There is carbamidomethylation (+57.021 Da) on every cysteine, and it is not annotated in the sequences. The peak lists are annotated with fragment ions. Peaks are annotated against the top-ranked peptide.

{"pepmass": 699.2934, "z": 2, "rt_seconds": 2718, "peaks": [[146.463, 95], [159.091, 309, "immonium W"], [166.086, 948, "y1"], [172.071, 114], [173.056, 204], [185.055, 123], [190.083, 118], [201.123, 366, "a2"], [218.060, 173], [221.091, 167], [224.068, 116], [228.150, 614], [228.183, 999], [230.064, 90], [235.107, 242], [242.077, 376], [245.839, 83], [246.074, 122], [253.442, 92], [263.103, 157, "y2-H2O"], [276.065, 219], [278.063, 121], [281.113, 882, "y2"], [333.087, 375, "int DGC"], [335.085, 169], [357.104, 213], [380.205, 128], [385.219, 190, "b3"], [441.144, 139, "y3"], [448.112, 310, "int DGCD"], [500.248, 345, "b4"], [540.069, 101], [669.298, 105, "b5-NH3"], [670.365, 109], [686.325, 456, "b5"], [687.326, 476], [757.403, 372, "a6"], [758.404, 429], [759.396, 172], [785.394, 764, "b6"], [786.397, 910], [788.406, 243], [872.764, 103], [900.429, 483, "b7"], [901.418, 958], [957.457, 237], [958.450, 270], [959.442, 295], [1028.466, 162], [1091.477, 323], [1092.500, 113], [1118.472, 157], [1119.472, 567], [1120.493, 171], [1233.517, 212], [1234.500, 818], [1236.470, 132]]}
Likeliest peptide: DLRDWVDGCDF
Assignment confidence: 99%
Modified residues: only the fixed ones | Molecular formula: C60H84N16O21S | Monoisotopic mass: 1396.5718 Da | Matched intensity: 35% | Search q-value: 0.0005 | Taxon: Equus caballus | Measured neutral mass: 1396.572 Da

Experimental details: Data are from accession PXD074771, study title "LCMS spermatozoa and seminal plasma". The sample is from Equus caballus. Sample conditions: material: spermatozoa (semen pellet). Proteolysis was carried out with trypsin. How were the spectra acquired? On Q Exactive HF, using HCD.